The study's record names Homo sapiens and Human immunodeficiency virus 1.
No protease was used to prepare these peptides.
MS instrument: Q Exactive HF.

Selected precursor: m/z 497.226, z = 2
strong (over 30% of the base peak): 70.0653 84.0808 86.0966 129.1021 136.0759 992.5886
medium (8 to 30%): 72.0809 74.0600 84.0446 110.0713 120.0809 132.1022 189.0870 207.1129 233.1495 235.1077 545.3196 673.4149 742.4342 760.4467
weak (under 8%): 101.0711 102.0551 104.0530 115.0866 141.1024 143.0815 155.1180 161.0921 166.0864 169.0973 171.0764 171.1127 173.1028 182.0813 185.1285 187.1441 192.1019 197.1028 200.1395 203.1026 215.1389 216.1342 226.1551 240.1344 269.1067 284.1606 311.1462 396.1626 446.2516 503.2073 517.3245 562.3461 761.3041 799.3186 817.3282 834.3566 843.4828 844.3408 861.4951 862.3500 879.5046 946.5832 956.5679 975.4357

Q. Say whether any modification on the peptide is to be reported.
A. No reportable modification.

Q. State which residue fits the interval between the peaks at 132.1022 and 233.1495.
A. Delta = 101.0473; match: threonine (T) (residue mass 101.0477).

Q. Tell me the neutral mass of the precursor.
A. From (m/z − 1.00728) × 2 we get 992.437 Da.

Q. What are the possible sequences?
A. YAMHGSNTL
Confidence: high, 99%
Could also be: none found

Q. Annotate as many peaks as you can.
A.
* 74.06 = imm. T
* 86.10 = imm. L/I
* 104.05 = imm. M
* 110.07 = imm. H
* 132.10 = y1
* 136.08 = imm. Y
* 207.11 = a2
* 215.14 = y2-H2O
* 233.15 = y2
* 235.11 = b2
* 396.16 = int(HGSN)
* 503.21 = b4
* 761.30 = b7
* 834.36 = a8
* 844.34 = b8-H2O
* 862.35 = b8